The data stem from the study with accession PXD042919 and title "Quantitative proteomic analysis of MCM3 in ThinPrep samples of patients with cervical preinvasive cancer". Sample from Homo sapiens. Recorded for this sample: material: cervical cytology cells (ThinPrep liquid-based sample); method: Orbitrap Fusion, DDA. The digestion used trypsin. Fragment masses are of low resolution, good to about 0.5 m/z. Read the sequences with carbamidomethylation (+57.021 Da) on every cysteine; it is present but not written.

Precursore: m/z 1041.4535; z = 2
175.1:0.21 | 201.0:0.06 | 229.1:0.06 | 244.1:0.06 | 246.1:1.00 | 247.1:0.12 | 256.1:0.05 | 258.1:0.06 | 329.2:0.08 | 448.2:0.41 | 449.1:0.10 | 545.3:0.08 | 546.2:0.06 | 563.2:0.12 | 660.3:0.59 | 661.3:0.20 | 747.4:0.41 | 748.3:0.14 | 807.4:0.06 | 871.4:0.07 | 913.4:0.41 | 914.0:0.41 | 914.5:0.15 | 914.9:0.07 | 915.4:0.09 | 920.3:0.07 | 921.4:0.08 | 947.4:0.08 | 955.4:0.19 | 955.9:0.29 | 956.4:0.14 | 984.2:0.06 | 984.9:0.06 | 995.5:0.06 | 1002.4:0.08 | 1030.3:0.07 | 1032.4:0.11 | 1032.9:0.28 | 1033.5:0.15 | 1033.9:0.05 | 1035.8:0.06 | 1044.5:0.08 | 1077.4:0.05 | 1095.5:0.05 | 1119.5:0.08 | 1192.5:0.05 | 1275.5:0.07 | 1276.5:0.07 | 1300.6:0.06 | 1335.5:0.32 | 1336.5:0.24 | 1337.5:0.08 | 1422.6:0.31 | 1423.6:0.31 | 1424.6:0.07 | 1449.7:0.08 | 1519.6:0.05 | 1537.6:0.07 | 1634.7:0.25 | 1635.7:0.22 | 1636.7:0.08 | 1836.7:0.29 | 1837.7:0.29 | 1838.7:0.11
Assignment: GDRSEDFGVNE(me)DLADSDAR
Chance of being right: 65%
Alternative assignments: GDRSEDFGVNED(me)LADSDAR (25%)
The peaks do not settle the modification site.
From protein: Annexin A1 (ANXA1, P04083)
Location: 186-204
Organism: Homo sapiens
Observed mass: 2080.892 Da
Interpreted peaks, assuming the first: 175.1 -> y1, 229.1 -> y2-NH3, 246.1 -> y2, 329.2 -> b3, 448.2 -> y4, 449.1 -> y4 isotope, 545.3 -> b5, 563.2 -> y5, 660.3 -> b6, 661.3 -> b6 isotope, 747.4 -> y7, 748.3 -> y7 isotope, 807.4 -> b7, 955.9 -> y17²⁺, 1032.4 -> parent-H2O²⁺, 1077.4 -> b10, 1119.5 -> y10, 1192.5 -> a11, 1275.5 -> y12, 1276.5 -> y12 isotope, 1335.5 -> b12, 1336.5 -> b12 isotope, 1422.6 -> y13, 1423.6 -> y13 isotope, 1537.6 -> y14, 1634.7 -> b15, 1635.7 -> b15 isotope, 1836.7 -> b17, 1837.7 -> b17 isotope